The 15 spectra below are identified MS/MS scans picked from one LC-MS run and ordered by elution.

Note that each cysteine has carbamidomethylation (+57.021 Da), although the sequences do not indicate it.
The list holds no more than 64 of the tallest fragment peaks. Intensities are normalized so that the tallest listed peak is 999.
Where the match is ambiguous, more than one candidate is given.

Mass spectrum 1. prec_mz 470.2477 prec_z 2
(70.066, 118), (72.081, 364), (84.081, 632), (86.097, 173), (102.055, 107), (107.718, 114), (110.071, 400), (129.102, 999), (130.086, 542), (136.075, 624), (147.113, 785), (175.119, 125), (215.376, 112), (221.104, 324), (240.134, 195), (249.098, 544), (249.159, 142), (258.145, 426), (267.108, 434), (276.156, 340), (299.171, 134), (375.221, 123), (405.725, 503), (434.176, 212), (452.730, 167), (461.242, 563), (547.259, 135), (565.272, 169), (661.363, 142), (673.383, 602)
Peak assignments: y1 147.113, y2 276.156, y3 375.221, y6 673.383, y7^2 405.725, b2 267.108, b5 565.272, y1-18 129.102, y1-17 130.086, y2-18 258.145, b2-18 249.098, b4-18 434.176, b5-18 547.259, a1 102.055, precursor-18^2 461.242, int. GQL 299.171, imm(V) 72.081, imm(K-17) 84.081, imm(L/I) 86.097, imm(H) 110.071
Call: EHGQLVEK
P(correct): 98%
Monoisotopic mass: 938.4821 Da

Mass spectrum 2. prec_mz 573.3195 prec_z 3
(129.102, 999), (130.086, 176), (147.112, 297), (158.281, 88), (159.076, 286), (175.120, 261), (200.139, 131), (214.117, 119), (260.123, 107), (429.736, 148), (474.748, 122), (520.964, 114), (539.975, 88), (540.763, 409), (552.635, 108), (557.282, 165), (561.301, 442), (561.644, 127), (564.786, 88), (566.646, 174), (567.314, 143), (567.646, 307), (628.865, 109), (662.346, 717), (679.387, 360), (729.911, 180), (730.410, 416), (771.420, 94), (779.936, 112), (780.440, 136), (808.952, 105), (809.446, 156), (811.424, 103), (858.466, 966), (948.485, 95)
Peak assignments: y1 175.120, y5 561.301, y6 662.346, y8 858.466, y8^2 429.736, y12^2 628.865, y13^2 679.387, y14^2 729.911, y15^2 780.440, y16^2 808.952, b2 159.076, b3 260.123, precursor-18^3 567.314, precursor-17^3 567.646, int. AK 200.139
Call: TGTTTAAKKPVTTSTPR
P(correct): 99%
Monoisotopic mass: 1716.9370 Da

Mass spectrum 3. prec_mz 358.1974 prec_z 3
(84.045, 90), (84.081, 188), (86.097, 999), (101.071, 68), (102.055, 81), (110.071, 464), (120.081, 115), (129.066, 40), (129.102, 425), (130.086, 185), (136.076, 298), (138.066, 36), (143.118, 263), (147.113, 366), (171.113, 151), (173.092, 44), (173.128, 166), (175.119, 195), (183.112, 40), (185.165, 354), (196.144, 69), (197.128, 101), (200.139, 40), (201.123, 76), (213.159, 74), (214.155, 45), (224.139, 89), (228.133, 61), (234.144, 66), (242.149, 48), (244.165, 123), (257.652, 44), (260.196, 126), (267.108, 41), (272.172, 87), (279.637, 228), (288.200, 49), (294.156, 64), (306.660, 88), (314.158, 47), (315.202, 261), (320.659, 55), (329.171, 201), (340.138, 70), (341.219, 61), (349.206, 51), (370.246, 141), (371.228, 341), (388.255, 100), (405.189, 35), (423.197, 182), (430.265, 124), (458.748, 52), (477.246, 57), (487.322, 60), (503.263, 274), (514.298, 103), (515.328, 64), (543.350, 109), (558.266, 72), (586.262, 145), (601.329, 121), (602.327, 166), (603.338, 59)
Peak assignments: y1 147.113, y2 260.196, y3 388.255, y4 487.322, y4^2 244.165, y7^2 458.748, b3 294.156, b4 423.197, b5 586.262, y1-17 130.086, y3-18 370.246, y3-17 371.228, b4-18 405.189, a2 129.102, a5 558.266, int. VQ-28 200.139, int. QL-28 214.155, int. VQ 228.133, int. QL 242.149, int. HE 267.108, int. VQL 341.219, imm(E-18) 84.045, imm(K-17) 84.081, imm(L/I) 86.097, imm(Q) 101.071, imm(E) 102.055, imm(H) 110.071, imm(Y) 136.076
Call: GVHEYVQLK
P(correct): 99%
Monoisotopic mass: 1071.5713 Da

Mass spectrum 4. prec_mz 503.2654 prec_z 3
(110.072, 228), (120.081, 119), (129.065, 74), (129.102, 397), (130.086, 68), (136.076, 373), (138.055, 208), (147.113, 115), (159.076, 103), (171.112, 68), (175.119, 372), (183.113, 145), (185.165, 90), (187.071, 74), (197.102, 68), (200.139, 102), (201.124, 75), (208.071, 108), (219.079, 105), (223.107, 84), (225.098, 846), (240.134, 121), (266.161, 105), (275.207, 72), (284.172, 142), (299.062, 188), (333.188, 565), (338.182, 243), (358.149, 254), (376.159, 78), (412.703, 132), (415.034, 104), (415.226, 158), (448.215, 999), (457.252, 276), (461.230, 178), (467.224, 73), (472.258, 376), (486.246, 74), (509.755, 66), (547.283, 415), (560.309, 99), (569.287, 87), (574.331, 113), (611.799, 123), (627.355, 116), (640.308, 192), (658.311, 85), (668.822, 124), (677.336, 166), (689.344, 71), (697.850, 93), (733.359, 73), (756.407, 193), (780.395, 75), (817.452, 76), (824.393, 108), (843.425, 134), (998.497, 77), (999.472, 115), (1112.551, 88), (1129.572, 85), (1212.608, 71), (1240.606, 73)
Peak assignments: y1 147.113, y5 415.226, y11^2 569.287, y14^2 697.850, b2 171.112, b10^2 547.283, y1-18 129.102, y1-17 130.086, y14-17^2 689.344, b3-18 240.134, imm(Y) 136.076
Call: IGSLDNTTYKPGGGK
P(correct): 90%
Monoisotopic mass: 1506.7678 Da

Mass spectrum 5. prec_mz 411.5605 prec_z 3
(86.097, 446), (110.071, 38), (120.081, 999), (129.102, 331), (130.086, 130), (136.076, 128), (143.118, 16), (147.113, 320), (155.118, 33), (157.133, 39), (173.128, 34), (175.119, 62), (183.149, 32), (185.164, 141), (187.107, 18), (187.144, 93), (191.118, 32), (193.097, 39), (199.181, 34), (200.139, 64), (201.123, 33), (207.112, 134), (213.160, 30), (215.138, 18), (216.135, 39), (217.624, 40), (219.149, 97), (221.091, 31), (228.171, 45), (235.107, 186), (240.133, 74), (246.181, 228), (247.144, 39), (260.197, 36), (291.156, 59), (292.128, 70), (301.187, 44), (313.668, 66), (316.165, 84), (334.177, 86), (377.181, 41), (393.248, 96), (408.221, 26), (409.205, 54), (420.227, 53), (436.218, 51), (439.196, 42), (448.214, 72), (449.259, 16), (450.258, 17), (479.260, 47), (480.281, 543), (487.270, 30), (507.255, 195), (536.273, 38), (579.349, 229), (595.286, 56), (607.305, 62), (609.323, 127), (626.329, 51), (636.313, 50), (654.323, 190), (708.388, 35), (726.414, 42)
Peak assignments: y1 147.113, y2 246.181, y3 393.248, y4 480.281, y5 579.349, y6 726.414, b2 216.135, b4 436.218, b5 507.255, b6 654.323, y1-18 129.102, y1-17 130.086, y2-18 228.171, b6-18 636.313, a4 408.221, a5 479.260, a6 626.329, int. VS 187.107, int. GY-28 193.097, int. YA-28 207.112, int. FV-28 219.149, int. GY 221.091, int. YA 235.107, int. FV 247.144, int. GYA 292.128, int. FVS-18 316.165, int. FVS 334.177, int. GYAF 439.196, imm(F) 120.081, imm(Y) 136.076
Call: SKGYAFVSFVK
P(correct): 99%
Monoisotopic mass: 1231.6601 Da

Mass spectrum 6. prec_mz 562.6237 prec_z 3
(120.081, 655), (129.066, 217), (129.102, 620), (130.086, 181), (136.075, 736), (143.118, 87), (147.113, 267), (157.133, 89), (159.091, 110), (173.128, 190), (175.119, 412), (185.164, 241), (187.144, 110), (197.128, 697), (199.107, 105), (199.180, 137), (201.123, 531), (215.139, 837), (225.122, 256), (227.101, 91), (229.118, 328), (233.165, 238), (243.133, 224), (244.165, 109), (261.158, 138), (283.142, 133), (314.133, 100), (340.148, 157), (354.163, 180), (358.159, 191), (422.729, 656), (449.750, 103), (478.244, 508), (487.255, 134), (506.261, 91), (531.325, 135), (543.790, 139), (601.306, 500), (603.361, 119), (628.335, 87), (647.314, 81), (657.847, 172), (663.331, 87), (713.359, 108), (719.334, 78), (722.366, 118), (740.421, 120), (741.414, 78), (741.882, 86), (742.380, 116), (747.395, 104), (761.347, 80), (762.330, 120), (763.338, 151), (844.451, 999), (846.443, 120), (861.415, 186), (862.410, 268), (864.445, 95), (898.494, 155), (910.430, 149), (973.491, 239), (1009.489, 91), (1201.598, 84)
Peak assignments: y1 175.119, y4 531.325, y6 747.395, y7 844.451, y7^2 422.729, y8 973.491, y8^2 487.255, y9^2 543.790, y10 1201.598, y10^2 601.306, y11^2 657.847, y12^2 722.366, b2 243.133, b6 713.359, y5-18 628.335, y8-18^2 478.244, b2-18 225.122, b3-18 354.163, a2 215.139, int. PT 199.107, int. ID-28 201.123, int. EP 227.101, int. ID 229.118, int. PTD 314.133, int. EID-18 340.148, int. EID 358.159
Call: EIEIDIEPTDKVER
P(correct): 99%
Monoisotopic mass: 1684.8519 Da

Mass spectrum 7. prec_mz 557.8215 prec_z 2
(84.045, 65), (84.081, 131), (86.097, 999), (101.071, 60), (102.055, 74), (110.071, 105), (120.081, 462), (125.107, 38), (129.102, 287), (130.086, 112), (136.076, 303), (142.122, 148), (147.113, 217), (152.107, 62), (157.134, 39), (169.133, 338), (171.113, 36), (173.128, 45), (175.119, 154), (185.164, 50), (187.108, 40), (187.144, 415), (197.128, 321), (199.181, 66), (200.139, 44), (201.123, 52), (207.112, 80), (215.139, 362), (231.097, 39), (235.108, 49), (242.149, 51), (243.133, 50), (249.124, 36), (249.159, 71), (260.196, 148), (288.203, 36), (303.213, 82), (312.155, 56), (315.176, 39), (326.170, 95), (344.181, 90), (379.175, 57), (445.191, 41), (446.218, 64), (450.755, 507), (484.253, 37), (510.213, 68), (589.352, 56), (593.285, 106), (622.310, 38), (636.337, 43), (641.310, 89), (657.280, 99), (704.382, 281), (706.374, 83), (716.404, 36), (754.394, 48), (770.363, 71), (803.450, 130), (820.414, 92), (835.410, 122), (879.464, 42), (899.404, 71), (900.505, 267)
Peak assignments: y1 147.113, y2 260.196, y5 589.352, y6 704.382, y7 803.450, y8 900.505, y8^2 450.755, b2 215.139, y1-18 129.102, y1-17 130.086, y6-17^2 344.181, b2-18 197.128, a2 187.144, int. SL-28 173.128, int. SL 201.123, int. LE 243.133, int. PVD 312.155, int. DSLE 445.191, int. PVDSLE 641.310, imm(E-18) 84.045, imm(K-17) 84.081, imm(L/I) 86.097, imm(E) 102.055
Call: LTPVDSLEIK
P(correct): 99%
Monoisotopic mass: 1113.6281 Da

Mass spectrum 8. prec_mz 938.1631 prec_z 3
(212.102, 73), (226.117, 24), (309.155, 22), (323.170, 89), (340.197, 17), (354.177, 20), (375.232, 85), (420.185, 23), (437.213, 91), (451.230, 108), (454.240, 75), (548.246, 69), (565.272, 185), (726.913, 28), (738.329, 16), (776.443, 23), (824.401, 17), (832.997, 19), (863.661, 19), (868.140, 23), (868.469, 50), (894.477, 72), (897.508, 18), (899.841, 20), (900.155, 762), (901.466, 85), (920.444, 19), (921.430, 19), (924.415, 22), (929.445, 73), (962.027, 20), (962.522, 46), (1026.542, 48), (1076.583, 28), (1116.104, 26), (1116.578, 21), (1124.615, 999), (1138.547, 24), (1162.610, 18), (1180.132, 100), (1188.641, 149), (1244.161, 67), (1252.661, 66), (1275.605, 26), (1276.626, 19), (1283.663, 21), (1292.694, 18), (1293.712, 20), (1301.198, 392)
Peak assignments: y3 375.232, y12^2 726.913, y13^2 776.443, y14^2 832.997, y15^2 897.508, y16^2 962.027, y17^2 1026.542, y19^2 1124.615, y20^2 1188.641, y21^2 1252.661, y22^2 1301.198, y23^3 900.155, b3 212.102, b4 309.155, b5 437.213, b6 565.272, y19-17^2 1116.104, y20-17^2 1180.132, y21-17^2 1244.161, y22-17^2 1292.694, b5-17 420.185, b6-17 548.246, int. PQ 226.117, int. PPQ 323.170, int. PQQ 354.177, int. PPQQ 451.230, y16^2+i 962.522
Call: GGPPQQPVEEEIVPRPIIKEEDLSR
P(correct): 90%
Monoisotopic mass: 2811.4767 Da

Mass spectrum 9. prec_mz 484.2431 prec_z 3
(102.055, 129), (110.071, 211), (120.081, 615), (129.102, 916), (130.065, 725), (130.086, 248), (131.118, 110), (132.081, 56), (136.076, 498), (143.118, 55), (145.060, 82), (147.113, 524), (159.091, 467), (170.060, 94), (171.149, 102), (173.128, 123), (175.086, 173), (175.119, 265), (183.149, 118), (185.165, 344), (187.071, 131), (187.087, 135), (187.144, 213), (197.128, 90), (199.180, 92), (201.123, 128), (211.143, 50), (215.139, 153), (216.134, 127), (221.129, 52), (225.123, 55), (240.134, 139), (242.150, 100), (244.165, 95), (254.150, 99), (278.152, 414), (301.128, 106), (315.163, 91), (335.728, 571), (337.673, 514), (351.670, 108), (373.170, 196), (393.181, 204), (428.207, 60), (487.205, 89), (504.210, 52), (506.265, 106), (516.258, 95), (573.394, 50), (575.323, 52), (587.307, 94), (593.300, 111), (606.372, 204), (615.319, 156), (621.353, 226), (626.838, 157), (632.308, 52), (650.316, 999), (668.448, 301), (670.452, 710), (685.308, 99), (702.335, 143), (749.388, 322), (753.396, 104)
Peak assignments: y1 147.113, y2 278.152, y3 393.181, y4 506.265, y5 593.300, y6 650.316, y7 749.388, b2 216.134, b4 516.258, b5 702.335, b5^2 351.670, y1-18 129.102, y1-17 130.086, y6-18 632.308, b5-17 685.308, int. GSID 373.170, int. NWW 487.205, imm(W) 159.091
Call: SKNWWVGSIDMK
P(correct): 99%
Monoisotopic mass: 1449.7075 Da

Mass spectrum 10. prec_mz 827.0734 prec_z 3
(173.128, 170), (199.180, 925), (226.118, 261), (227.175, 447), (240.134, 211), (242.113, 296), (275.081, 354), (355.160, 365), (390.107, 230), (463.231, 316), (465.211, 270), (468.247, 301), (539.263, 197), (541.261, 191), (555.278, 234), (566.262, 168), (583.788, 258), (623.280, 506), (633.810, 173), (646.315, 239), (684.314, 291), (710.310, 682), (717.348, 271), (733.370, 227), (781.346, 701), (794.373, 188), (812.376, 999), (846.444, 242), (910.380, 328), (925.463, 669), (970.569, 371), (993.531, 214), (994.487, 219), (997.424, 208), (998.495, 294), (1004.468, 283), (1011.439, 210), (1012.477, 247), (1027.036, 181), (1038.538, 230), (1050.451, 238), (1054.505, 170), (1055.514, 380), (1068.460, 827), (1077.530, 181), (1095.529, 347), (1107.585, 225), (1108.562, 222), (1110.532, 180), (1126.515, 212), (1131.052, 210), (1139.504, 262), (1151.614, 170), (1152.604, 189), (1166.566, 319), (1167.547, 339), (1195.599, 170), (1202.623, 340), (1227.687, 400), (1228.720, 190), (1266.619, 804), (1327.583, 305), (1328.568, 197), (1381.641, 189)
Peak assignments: y6 733.370, y7 846.444, y8 993.531, y9 1108.562, y10 1195.599, y11 1266.619, y11^2 633.810, b20^2 1110.532, b3-18 242.113
Call: GTTISLHMKDEASDFLEQDTIK
P(correct): 85%
Monoisotopic mass: 2478.1948 Da

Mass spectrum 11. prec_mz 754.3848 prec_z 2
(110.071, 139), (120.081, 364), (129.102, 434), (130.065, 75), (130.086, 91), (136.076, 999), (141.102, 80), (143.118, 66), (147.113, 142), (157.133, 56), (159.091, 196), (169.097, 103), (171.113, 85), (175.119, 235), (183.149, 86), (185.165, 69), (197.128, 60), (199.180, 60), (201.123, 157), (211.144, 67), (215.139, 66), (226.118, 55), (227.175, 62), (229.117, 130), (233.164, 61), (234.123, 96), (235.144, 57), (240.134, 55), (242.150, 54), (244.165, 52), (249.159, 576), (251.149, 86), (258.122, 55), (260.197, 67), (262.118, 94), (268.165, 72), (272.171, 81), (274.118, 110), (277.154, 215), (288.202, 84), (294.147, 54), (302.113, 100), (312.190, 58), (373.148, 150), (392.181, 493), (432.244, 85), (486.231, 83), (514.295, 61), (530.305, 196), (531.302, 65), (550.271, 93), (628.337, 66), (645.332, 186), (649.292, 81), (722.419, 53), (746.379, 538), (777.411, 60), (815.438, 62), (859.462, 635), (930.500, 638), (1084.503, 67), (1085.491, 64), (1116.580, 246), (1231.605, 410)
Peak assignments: y1 175.119, y2 288.202, y5 530.305, y6 645.332, y7 746.379, y8 859.462, y9 930.500, y10 1116.580, y11 1231.605, b2 277.154, b3 392.181, b5 649.292, a2 249.159, int. GI-28 143.118, int. GI 171.113, int. LT-18 197.128, int. LD-28 201.123, int. LT 215.139, int. LD 229.117, int. AGI 242.150, int. WA 258.122, int. DW-28 274.118, int. DW 302.113, int. DWA 373.148, int. LDWA 486.231, imm(Y) 136.076, imm(W) 159.091
Call: YLDWALTDNAGIR
P(correct): 90%
Monoisotopic mass: 1506.7467 Da

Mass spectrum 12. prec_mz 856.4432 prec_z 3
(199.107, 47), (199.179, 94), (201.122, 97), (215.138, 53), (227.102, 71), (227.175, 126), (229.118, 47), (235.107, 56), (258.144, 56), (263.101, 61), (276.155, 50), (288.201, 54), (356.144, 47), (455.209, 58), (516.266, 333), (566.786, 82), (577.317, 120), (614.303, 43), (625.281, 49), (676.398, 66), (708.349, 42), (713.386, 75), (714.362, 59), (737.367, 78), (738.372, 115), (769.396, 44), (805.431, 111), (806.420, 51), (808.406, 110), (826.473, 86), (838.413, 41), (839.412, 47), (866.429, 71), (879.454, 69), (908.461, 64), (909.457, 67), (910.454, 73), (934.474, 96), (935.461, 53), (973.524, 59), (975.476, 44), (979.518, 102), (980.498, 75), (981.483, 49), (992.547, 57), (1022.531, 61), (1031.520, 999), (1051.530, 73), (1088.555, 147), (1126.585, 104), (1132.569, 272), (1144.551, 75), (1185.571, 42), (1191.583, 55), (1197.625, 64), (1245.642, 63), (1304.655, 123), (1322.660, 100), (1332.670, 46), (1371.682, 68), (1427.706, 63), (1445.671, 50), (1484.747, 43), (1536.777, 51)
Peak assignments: y2 276.155, y5 577.317, y6 676.398, y7 805.431, y8 934.474, y9 1031.520, y9^2 516.266, y10 1132.569, y10^2 566.786, y11 1245.642, y12 1332.670, b6 713.386, b7 826.473, b8 973.524, b9 1088.555, b11 1322.660, b13 1536.777, y2-18 258.144, b11-18 1304.655, b14-18^2 808.406, int. TP 199.107, int. SL 201.122, int. LT 215.138, int. PE 227.102, int. LD 229.118, int. FS 235.107, int. FD 263.101, int. PEE 356.144, int. PEEV 455.209
Call: IKENLDIFDFSLTPEEVSTIEK
P(correct): 99%
Monoisotopic mass: 2566.3054 Da

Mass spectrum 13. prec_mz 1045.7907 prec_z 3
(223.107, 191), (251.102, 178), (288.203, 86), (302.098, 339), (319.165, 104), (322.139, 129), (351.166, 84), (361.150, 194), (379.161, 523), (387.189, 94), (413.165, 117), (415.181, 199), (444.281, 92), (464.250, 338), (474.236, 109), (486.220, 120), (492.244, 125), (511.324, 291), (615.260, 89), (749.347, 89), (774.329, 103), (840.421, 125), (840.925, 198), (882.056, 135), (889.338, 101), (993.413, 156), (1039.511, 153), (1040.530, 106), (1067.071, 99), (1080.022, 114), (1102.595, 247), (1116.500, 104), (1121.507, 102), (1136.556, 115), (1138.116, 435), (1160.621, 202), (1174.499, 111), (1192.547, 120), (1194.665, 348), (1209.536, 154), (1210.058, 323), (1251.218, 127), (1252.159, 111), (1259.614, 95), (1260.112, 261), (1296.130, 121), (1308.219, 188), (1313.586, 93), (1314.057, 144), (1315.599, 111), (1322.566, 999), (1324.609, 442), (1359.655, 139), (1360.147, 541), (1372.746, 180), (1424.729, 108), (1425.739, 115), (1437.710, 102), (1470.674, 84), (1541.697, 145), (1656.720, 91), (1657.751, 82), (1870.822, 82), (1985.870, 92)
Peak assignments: y9 993.413, y10 1121.507, y11 1192.547, y13 1470.674, y14 1541.697, y15 1656.720, y17 1870.822, y18 1985.870, y20^2 1116.500, y22^2 1209.536, y24^2 1322.566, b2 251.102, b3 322.139, b4 379.161, b5 492.244, y24-18^2 1313.586, y24-17^2 1314.057, b4-18 361.150, b5-18 474.236, a2 223.107, a4 351.166, a5 464.250, int. KEE 387.189, int. PEAD 413.165
Call: SYAGIPEADFVDDVDAFMAKEENNGSSEK
P(correct): 90%
Monoisotopic mass: 3134.3663 Da

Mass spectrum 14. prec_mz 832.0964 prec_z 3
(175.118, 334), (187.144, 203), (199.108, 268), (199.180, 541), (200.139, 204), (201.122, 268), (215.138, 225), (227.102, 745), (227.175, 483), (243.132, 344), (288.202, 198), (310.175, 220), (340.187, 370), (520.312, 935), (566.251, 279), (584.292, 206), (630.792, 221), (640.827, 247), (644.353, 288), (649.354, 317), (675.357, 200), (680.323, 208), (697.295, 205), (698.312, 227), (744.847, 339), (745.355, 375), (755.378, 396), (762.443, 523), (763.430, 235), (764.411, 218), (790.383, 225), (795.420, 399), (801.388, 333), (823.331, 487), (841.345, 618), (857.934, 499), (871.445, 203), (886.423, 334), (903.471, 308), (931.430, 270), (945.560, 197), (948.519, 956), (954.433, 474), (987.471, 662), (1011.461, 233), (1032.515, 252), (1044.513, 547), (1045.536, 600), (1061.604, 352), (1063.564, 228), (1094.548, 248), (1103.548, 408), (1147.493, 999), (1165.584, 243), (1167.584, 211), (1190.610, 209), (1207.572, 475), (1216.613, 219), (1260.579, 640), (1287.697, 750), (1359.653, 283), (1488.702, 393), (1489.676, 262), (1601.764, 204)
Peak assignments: y2 310.175, y4 520.312, y5 649.354, y6 762.443, y7 948.519, y8 1061.604, y10 1287.697, y10^2 644.353, b2 200.139, b7 745.355, b8 931.430, b9 1044.513, b10 1207.572, b19-18^2 1165.584, int. PEI 340.187, int. PEGDWL 698.312
Call: AKFPEGDWLYPEIWLEPLYK
P(correct): 99%
Monoisotopic mass: 2493.2620 Da
Likely co-fragmented peptide: TPGLNRQEDGVLIAEIDLNLCR, charge 3, m/z 832.77; its peaks: y1 175.118, b2 199.108, y5 675.357, y6 790.383, y7 903.471, y8 1032.515, y9 1103.548

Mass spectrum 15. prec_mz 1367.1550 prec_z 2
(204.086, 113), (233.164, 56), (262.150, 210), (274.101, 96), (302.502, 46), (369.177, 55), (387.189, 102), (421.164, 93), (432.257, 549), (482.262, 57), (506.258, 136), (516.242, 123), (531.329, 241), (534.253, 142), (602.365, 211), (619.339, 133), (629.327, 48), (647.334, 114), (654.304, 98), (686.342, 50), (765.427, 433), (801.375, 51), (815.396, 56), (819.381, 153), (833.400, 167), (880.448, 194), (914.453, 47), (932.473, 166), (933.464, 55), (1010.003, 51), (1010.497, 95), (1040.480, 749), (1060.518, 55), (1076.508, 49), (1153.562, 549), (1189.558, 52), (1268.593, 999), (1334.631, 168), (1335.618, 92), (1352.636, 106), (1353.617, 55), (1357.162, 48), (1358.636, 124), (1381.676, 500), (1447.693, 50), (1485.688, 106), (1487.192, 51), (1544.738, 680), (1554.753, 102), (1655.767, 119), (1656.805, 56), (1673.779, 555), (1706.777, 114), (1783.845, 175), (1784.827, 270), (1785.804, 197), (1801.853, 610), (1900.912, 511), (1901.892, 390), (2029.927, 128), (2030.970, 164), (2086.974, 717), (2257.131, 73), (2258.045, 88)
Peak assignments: y2 262.150, y4 432.257, y5 531.329, y6 602.365, y7 765.427, y8 880.448, y9 1040.480, y10 1153.562, y11 1268.593, y12 1381.676, y13 1544.738, y14 1673.779, y15 1801.853, y16 1900.912, y17 2029.927, y18 2086.974, b5 534.253, b6 647.334, b8 833.400, b9 932.473, b10 1060.518, b11 1189.558, b12 1352.636, y14-18 1655.767, y15-18 1783.845, y15-17 1784.827, b5-18 516.242, b6-18 629.327, b7-18 686.342, b8-18 815.396, b9-18 914.453, b12-18 1334.631, b12-17 1335.618, b13-18 1447.693, a2 233.164, a5 506.258, a6 619.339, precursor-17^2 1358.636, int. SEG 274.101, int. SEGI 387.189
Call: IFSEGIGEVQEYIDICDYAVGLSR
P(correct): 99%
Monoisotopic mass: 2732.3003 Da

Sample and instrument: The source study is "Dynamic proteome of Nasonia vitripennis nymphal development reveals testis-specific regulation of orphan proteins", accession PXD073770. The sample originates from Nasonia vitripennis. The enzyme used for digestion was trypsin. Spectrometer: Q Exactive HF.